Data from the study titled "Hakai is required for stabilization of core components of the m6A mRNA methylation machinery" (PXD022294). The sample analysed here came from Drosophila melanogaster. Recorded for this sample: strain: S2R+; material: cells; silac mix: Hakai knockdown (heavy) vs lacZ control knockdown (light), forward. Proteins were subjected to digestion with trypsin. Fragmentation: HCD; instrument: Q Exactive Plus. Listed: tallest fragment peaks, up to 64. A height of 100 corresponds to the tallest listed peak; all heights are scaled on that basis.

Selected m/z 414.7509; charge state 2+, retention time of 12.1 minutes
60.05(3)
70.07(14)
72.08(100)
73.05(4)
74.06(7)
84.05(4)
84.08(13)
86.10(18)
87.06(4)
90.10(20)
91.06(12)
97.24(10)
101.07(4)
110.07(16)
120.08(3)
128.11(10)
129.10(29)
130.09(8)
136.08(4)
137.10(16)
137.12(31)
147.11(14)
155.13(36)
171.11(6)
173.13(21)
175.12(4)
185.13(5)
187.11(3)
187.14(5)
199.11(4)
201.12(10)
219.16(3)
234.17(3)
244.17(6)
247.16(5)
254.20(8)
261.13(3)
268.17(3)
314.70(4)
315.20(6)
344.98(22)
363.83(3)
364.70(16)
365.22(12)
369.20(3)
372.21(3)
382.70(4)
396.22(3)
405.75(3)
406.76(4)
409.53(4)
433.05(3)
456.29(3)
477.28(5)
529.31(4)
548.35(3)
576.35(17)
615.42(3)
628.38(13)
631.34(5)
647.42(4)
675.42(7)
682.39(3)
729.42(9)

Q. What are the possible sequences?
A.
* VTVRPEK [98%]

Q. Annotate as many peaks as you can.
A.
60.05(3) none
70.07(14) Imm-P
72.08(100) Imm-V
73.05(4) none
74.06(7) Imm-T
84.05(4) Imm-E-H2O
84.08(13) Imm-K-NH3
86.10(18) none
87.06(4) none
90.10(20) none
91.06(12) none
97.24(10) none
101.07(4) none
110.07(16) none
120.08(3) none
128.11(10) none
129.10(29) y1-H2O
130.09(8) y1-NH3
136.08(4) none
137.10(16) none
137.12(31) none
147.11(14) y1
155.13(36) none
171.11(6) none
173.13(21) a2
175.12(4) none
185.13(5) none
187.11(3) none
187.14(5) none
199.11(4) none
201.12(10) b2
219.16(3) none
234.17(3) none
244.17(6) none
247.16(5) none
254.20(8) none
261.13(3) none
268.17(3) none
314.70(4) none
315.20(6) none
344.98(22) none
363.83(3) none
364.70(16) none
365.22(12) y6 2+
369.20(3) none
372.21(3) none
382.70(4) none
396.22(3) none
405.75(3) prec-H2O 2+
406.76(4) none
409.53(4) none
433.05(3) none
456.29(3) b4
477.28(5) none
529.31(4) y4
548.35(3) none
576.35(17) none
615.42(3) none
628.38(13) y5
631.34(5) none
647.42(4) none
675.42(7) none
682.39(3) b6
729.42(9) y6